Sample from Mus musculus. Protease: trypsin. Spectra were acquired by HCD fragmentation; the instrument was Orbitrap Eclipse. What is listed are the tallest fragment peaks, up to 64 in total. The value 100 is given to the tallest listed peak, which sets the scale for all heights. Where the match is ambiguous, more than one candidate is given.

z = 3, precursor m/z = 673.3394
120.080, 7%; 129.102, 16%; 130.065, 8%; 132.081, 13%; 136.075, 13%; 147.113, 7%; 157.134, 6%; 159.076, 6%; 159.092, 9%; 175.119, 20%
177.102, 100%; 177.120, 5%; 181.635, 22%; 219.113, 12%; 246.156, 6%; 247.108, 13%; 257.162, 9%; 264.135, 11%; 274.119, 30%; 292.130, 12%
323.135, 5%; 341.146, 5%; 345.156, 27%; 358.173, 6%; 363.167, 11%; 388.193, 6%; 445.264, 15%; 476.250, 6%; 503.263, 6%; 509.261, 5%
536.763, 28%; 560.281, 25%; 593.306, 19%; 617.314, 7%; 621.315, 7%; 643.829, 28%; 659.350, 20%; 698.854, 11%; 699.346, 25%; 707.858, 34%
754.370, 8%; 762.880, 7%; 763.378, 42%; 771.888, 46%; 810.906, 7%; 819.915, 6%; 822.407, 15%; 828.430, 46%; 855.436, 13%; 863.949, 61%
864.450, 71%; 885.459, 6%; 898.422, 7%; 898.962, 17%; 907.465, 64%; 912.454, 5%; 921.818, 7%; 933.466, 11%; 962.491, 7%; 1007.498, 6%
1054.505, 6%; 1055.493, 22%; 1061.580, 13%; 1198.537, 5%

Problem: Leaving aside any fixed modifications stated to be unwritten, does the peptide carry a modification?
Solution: Yes, modified as follows: carbamidomethylation on the N-terminus.

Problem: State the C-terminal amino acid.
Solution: Arginine (R).

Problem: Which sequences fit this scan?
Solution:
- [+57.0215]-FSALQQTLPAENTDNRR | fairly high

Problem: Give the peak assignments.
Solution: 120.080 immonium F, 159.076 int SA, 175.119 y(1), 177.102 a(1), 264.135 a(2), 274.119 b(2)-H2O, 292.130 b(2), 345.156 b(3)-H2O, 358.173 int QQT, 363.167 b(3), 388.193 y(6)++, 445.264 y(3), 476.250 b(4), 536.763 y(9)++, 593.306 y(10)++, 643.829 y(11)++, 698.854 y(12)-H2O++, 699.346 y(12)-NH3++, 707.858 y(12)++, 762.880 y(13)-H2O++, 763.378 y(13)-NH3++, 771.888 y(13)++, 819.915 y(14)-NH3++, 828.430 y(14)++, 855.436 y(15)-NH3++, 863.949 y(15)++, 864.450 y(15)++ isotope, 907.465 y(16)++, 1054.505 y(9)-H2O, 1055.493 y(9)-NH3

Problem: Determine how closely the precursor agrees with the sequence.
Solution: With a calculated m/z of 673.3398, the error comes to -0.7 ppm.